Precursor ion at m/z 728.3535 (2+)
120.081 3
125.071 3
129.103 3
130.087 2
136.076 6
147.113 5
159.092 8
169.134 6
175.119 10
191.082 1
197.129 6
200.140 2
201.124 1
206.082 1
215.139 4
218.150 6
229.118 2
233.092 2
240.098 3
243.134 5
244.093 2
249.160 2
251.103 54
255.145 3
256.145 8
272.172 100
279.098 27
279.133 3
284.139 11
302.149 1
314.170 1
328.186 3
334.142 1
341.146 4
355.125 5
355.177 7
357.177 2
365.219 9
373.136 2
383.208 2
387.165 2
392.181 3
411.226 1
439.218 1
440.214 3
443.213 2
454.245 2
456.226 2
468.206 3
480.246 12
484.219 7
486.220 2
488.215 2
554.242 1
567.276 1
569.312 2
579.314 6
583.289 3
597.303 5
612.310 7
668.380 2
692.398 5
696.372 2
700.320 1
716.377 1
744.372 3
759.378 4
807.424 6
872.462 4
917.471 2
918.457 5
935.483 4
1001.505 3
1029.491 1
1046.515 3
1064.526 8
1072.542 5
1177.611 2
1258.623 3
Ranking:
1. DYIEQDLVDFAK | 0.99
Molecular formula: C66H98N14O23
Precursor error: -0.3 ppm
Intensity explained: 42%
Cleavages seen: 10 of 11
Taxon: Spodoptera frugiperda
Measured neutral mass: 1454.692 Da
Residues whose order the peaks leave open: D1-Y2
Peak assignments:
Imm-F: 120.081
y1-H2O: 129.103
y1-NH3: 130.087
Imm-Y: 136.076
y1: 147.113
y2-H2O: 200.140
y2-NH3: 201.124
y2: 218.150
a2: 251.103
b2: 279.098
DLV internal: 328.186
DFA internal: 334.142
EQD-H2O internal: 355.125
QDL internal: 357.177
y3: 365.219
EQD internal: 373.136
b3: 392.181
DLVD internal: 443.213
y4: 480.246
IEQD internal: 486.220
y5: 579.314
y6: 692.398
y7: 807.424
y8-H2O: 917.471
y8-NH3: 918.457
y8: 935.483
y9-H2O: 1046.515
y9: 1064.526
y10: 1177.611

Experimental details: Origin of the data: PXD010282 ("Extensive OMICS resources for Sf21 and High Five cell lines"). Organisms in this study: Spodoptera frugiperda and Trichoplusia ni. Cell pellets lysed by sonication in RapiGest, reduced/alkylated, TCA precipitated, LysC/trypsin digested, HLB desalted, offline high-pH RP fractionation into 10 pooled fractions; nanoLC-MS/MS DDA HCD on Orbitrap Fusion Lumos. Peptides were produced with trypsin as the protease. Fragment peaks have been charge-reduced to 1+ wherever their charge could be determined.